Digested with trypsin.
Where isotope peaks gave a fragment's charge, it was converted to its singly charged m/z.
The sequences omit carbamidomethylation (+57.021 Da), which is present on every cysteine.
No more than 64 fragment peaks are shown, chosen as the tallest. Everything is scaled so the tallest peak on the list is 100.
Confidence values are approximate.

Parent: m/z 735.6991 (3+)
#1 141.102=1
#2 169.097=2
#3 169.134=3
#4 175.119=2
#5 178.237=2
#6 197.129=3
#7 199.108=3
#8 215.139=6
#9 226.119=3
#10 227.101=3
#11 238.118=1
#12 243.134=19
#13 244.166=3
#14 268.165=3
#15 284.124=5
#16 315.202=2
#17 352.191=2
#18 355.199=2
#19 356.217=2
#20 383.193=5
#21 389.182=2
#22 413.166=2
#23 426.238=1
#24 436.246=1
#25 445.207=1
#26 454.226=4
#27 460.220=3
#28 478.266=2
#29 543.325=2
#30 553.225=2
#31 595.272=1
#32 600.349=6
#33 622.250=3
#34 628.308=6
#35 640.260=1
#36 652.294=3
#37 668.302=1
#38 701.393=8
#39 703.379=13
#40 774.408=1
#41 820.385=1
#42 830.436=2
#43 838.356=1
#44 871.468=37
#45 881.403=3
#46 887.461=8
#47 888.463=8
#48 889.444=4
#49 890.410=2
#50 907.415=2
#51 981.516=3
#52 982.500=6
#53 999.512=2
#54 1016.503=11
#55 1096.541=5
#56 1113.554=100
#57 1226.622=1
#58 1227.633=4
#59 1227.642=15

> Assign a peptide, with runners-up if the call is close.
DAPVAPDDGPASLQPAPQYAPK
Assignment confidence: 99%

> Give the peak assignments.
226.12  internal GPA
244.17  y2
268.17  internal APV
284.12  b3
315.20  y3
352.19  y6^2
355.20  a4
383.19  b4
389.18  internal PQY
426.24  a5
454.23  b5
460.22  internal APQY
478.27  y4
553.23  internal PDDGPA
595.27  internal PVAPDD
628.31  internal PAPQYA
703.38  y6
774.41  y7
838.36  b9
871.47  y8
982.50  y9-17

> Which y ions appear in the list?
y2, y3, y4, y6, y7 and y8.

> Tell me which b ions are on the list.
b3, b4, b5 and b9.